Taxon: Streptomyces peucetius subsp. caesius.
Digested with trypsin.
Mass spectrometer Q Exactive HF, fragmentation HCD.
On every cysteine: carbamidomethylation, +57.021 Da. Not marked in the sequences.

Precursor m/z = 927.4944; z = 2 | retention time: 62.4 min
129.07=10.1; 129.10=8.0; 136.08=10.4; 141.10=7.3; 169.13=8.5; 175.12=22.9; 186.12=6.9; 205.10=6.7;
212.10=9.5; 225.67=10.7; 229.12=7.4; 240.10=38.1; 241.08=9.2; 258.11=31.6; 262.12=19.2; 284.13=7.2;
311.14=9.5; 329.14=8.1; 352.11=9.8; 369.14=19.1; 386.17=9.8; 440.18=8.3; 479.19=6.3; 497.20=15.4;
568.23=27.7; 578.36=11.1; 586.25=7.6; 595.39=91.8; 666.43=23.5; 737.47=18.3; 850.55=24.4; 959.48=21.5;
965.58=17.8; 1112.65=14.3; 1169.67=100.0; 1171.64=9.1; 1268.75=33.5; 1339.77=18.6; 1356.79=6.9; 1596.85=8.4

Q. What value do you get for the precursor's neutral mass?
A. 1852.974 Da. Working: subtract the proton mass 1.00728 from the m/z, then multiply by 2.

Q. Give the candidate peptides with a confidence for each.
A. EQEQAVGFDLAAPPLLR, near certain

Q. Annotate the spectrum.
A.
- 175.12: y1
- 205.10: internal GF
- 229.12: internal DL
- 240.10: b2-H2O
- 241.08: b2-NH3
- 258.11: b2
- 311.14: internal EQA-H2O
- 329.14: internal EQA
- 369.14: b3-H2O
- 386.17: internal QEQ
- 497.20: b4-H2O
- 568.23: b5-H2O
- 578.36: y5-NH3
- 586.25: b5
- 595.39: y5
- 666.43: y6
- 737.47: y7
- 850.55: y8
- 965.58: y9
- 1112.65: y10
- 1169.67: y11
- 1268.75: y12
- 1339.77: y13